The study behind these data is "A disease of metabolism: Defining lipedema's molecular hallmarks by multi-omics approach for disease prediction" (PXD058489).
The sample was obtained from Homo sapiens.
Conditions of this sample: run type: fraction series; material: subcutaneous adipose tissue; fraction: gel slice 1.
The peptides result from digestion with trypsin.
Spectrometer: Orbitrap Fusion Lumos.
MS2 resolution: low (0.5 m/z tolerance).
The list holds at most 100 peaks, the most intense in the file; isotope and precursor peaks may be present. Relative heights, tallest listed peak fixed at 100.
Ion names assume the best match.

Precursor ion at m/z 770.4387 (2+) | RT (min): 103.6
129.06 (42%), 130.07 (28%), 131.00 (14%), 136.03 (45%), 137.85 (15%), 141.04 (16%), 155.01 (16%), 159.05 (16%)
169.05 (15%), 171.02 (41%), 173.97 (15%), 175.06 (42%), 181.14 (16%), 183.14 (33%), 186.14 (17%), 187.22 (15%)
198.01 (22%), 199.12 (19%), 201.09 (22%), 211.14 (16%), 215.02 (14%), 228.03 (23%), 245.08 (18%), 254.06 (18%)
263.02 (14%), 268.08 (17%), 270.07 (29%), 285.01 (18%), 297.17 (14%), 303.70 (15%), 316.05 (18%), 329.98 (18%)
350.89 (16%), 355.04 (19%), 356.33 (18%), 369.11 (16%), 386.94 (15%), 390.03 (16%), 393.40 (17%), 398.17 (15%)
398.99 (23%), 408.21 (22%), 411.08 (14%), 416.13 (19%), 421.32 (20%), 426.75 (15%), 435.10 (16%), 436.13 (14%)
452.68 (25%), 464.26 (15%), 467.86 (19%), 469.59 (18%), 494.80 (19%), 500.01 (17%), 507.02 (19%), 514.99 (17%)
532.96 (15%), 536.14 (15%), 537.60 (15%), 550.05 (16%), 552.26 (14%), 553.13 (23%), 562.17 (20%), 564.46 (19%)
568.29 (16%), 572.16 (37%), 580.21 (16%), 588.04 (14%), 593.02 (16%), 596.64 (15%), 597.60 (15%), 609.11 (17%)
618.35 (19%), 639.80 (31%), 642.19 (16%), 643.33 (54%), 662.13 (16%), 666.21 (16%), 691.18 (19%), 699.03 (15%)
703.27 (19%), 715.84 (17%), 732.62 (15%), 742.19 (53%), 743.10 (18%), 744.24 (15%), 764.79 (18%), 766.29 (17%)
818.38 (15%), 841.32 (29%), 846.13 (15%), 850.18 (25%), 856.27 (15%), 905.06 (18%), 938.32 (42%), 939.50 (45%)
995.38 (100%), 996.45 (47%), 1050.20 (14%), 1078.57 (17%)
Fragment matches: 995.38 y11+, 643.33 y7+, 742.19 y8+, 996.45 y11+ isotope, 938.32 y10+, 175.06 y1+, 171.02 b2+, 572.16 y6+, 841.32 y9+, 416.13 y4+, 743.10 y8+ isotope, 285.01 y3-H2O+, 514.99 y5+, 398.17 b4+ or y4-H2O+, 699.03 b7+
Best hit: IGLNM[Oxidation]GPVVAGVIGAR
Estimated probability: 0.99
Other contenders: none found
Chemical formula: C67H118N20O19S | Monoisotopic mass: 1538.8603 Da | Error: +1.7 ppm | Matched intensity: 26% | Backbone bonds with an ion: 10 of 15 | Protein: Adenylate cyclase type 6 (ADCY6, O43306) | Residues: 1085-1100 | Species: Homo sapiens | Residues whose order the peaks leave open: I1-G2, L3-M5, I13-A15